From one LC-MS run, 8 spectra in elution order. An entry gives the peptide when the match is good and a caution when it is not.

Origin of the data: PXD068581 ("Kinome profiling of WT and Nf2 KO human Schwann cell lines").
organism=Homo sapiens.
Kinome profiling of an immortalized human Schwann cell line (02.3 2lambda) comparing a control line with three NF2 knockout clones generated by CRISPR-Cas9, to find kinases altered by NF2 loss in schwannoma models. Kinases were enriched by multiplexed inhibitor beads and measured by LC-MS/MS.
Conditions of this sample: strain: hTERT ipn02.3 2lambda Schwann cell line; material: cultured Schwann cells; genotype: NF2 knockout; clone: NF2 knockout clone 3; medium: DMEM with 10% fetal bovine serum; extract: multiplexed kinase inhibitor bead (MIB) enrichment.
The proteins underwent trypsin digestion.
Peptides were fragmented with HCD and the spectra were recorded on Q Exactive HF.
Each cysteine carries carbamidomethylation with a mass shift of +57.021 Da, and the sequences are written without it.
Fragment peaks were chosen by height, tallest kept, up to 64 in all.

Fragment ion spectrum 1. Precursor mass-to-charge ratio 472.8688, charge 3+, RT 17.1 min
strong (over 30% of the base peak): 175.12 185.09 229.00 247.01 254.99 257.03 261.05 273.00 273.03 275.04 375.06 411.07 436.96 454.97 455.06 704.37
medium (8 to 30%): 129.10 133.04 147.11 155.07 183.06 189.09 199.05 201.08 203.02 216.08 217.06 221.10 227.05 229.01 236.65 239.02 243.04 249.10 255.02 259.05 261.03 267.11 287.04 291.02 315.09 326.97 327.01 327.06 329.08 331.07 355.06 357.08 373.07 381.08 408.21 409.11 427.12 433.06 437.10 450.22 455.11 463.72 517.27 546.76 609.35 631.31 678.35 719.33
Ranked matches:
- CM[Oxidation]QDQEHPSIR (prob. 30%)
- other (prob. 70%)
Interpreted peaks: 133.04 a1, 175.12 y1, 236.65 y4++, 546.76 y9-NH3++, 609.35 y5

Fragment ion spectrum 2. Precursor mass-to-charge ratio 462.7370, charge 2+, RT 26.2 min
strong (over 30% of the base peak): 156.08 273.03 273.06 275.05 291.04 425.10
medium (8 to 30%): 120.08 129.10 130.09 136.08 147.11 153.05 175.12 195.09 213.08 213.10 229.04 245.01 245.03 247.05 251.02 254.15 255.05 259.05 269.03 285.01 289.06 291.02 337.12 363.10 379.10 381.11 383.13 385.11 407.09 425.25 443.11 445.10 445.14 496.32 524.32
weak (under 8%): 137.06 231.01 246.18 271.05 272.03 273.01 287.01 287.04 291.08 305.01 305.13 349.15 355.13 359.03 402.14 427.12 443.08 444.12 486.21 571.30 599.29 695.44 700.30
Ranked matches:
- HGQYLIGH (prob. 75%)
- other (prob. 25%)
Interpreted peaks: 136.08 immonium Y, 156.08 y1, 195.09 b2, 213.10 y2, 305.13 b3-H2O, 486.21 b4, 571.30 a5, 599.29 b5

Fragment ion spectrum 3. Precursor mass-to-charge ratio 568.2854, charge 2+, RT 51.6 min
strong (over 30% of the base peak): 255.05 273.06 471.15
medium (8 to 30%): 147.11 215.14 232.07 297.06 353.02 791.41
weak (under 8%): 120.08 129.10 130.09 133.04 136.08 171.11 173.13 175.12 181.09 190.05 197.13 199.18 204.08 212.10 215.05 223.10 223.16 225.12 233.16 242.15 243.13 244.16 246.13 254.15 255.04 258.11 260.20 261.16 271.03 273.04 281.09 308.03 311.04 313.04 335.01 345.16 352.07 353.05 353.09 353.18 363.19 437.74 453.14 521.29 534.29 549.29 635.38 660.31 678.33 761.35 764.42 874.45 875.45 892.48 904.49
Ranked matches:
- ACILESVSEK (prob. 90%)
Chemical formula: C47H82N12O18S
Matched intensity: 14%
Protein: STE20-like serine/threonine-protein kinase (SLK, Q9H2G2)
Peptide ends: one end was not made by the enzyme
Interpreted peaks: 129.10 y1-H2O, 130.09 y1-NH3, 133.04 immonium C(cam), 147.11 y1, 204.08 a2, 232.07 b2, 345.16 b3, 363.19 y3, 549.29 y5, 660.31 y6-H2O, 678.33 y6, 791.41 y7, 904.49 y8

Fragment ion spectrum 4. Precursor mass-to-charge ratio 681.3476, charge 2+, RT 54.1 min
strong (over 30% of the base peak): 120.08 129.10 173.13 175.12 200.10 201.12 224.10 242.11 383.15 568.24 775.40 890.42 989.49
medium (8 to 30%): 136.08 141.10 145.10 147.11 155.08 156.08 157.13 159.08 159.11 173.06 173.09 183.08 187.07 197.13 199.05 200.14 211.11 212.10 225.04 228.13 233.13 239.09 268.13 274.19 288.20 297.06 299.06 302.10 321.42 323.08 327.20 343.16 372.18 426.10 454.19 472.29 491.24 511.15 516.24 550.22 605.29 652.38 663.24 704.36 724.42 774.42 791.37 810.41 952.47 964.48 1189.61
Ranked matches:
- ATSLVDAVNSDAAK (prob. 99%)
Chemical formula: C56H96N16O23
Matched intensity: 31%
Protein: Tyrosine-protein kinase ABL1 (ABL1, P00519)
Interpreted peaks: 129.10 y1-H2O, 145.10 a2, 147.11 y1, 155.08 b2-H2O, 173.09 b2, 200.14 y2-H2O, 201.12 y2-NH3, 242.11 b3-H2O, 491.24 y5, 605.29 y6, 704.36 y7, 775.40 y8, 890.42 y9, 989.49 y10, 1189.61 y12

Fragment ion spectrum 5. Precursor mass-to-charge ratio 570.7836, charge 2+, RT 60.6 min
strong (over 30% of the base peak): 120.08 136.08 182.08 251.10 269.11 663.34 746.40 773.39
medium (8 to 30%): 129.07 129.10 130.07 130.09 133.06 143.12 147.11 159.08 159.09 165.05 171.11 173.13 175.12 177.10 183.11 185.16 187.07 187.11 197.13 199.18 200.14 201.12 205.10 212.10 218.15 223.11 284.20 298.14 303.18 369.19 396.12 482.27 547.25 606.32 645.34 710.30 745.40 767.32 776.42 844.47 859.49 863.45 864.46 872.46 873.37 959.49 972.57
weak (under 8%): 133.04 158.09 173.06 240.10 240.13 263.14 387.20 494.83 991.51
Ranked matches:
- RPDIYQVSY (prob. 99%)
Chemical formula: C52H77N13O16
Matched intensity: 36%
Protein: AP2-associated protein kinase 1 (AAK1, Q2M2I8)
Peptide ends: one end was not made by the enzyme
Interpreted peaks: 136.08 immonium Y, 182.08 y1, 251.10 y2-H2O, 269.11 y2, 369.19 b3, 387.20 b6++, 482.27 b4, 645.34 b5, 745.40 a6, 773.39 b6, 844.47 a7, 872.46 b7, 959.49 b8

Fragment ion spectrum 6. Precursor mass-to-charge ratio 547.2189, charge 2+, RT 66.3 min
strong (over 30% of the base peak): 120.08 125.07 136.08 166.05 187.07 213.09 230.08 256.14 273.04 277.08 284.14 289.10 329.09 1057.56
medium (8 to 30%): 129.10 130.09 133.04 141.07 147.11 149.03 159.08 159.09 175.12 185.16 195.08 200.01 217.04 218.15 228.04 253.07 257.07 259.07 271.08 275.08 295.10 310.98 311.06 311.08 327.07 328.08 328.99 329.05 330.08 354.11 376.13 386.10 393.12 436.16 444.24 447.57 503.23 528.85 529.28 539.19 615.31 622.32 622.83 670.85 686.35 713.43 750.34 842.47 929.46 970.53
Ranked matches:
- YSCQFIEM[Oxidation] (prob. 60%)
- other (prob. 40%)
Interpreted peaks: 120.08 immonium F, 133.04 immonium C(cam), 136.08 immonium Y, 166.05 y1, 277.08 y2-H2O, 295.10 y2, 376.13 int. SCQ, 393.12 b3-H2O, 436.16 int. CQF, 539.19 b4

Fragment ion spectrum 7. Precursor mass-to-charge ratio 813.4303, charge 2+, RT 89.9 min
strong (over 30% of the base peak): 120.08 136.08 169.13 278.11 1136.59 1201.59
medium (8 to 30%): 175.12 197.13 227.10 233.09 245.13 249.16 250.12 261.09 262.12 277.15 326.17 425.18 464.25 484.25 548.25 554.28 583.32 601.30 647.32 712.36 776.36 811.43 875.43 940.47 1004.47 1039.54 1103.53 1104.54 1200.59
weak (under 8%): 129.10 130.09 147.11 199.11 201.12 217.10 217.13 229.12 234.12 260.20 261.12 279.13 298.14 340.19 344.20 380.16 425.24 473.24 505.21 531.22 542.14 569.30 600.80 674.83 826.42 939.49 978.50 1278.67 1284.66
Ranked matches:
- YIAPEIIAYQPYGK (prob. 75%)
- other (prob. 25%)
Interpreted peaks: 129.10 y1-H2O, 130.09 y1-NH3, 136.08 immonium Y, 147.11 y1, 249.16 a2, 277.15 b2, 464.25 y4, 826.42 y7, 939.49 y8, 1278.67 y11

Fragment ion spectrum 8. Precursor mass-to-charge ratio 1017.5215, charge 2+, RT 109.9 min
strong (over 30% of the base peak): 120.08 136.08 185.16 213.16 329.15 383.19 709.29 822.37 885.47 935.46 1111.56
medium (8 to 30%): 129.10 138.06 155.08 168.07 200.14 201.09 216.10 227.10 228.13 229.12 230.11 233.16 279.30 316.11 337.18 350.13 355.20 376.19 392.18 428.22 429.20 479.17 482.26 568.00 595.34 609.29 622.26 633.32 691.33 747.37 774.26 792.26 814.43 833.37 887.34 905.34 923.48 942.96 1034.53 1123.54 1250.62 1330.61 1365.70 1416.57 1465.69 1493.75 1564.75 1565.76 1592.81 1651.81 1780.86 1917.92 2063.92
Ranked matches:
- KTEVNLEAPEPGVEVIFY (prob. 90%)
Chemical formula: C94H144N20O30
Matched intensity: 33%
Protein: Tyrosine-protein kinase JAK1 (JAK1, P23458)
Peptide ends: one end was not made by the enzyme
Interpreted peaks: 120.08 immonium F, 136.08 immonium Y, 329.15 y2, 383.19 int. EPGV, 428.22 int. NLEA, 482.26 int. PGVEV, 595.34 int. PGVEVI, 609.29 int. PEPGVE, 633.32 b12++, 747.37 b14++, 814.43 b7, 885.47 b8, 923.48 y8, 1111.56 b10, 1493.75 b14, 1592.81 b15